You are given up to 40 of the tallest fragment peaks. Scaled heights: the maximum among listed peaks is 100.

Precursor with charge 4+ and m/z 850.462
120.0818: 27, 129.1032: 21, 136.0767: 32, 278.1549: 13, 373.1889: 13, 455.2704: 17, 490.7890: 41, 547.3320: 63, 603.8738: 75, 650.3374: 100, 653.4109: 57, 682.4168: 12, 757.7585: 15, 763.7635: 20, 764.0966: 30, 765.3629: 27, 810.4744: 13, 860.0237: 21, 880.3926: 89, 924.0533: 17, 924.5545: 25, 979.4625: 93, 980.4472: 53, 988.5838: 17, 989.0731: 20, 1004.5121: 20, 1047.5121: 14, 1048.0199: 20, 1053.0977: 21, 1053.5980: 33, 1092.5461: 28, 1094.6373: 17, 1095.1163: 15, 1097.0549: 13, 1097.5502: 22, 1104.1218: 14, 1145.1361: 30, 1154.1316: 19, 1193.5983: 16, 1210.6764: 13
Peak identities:
  278.15 y2
  650.34 y5
  765.36 y6
  880.39 y7
  979.46 y8
  1092.55 y9
  1193.60 y10
  1047.51 y18++
  1097.05 y19++
  455.27 b9++
  490.79 b10++
  547.33 b11++
  603.87 b12++
  653.41 b13++
  860.02 b17++
  924.05 b18++
  988.58 b19++
  1053.10 b20++
  129.10 y1-H2O
  1095.12 b21-NH3++
  1145.14 b22-H2O++
  373.19 int PFQ
  120.08 F immonium
  924.55 b18++ 13C
  1048.02 y18++ 13C
  1053.60 b20++ 13C
  1097.55 y19++ 13C
Best hit: KRPNGVSAVALLVGEKVQEETTLVDDPFQMK
Chance of being right: 99%
Molecular formula: C149H248N40O48S
Theoretical neutral mass: 3397.7915 Da
Organism: Homo sapiens

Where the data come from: The sample originates from Homo sapiens. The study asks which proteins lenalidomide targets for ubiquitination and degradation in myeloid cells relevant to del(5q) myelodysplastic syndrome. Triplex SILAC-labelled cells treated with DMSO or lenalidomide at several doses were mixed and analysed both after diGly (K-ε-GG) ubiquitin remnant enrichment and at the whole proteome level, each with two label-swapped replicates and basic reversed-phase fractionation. Experimental condition: extract: whole proteome; method: triplex SILAC (light/medium/heavy), basic reversed-phase fractionation, Q Exactive; silac mix: light DMSO, medium lenalidomide 1 uM, heavy lenalidomide 10 uM; fraction: 19. The proteins underwent trypsin digestion. Frag. method: HCD.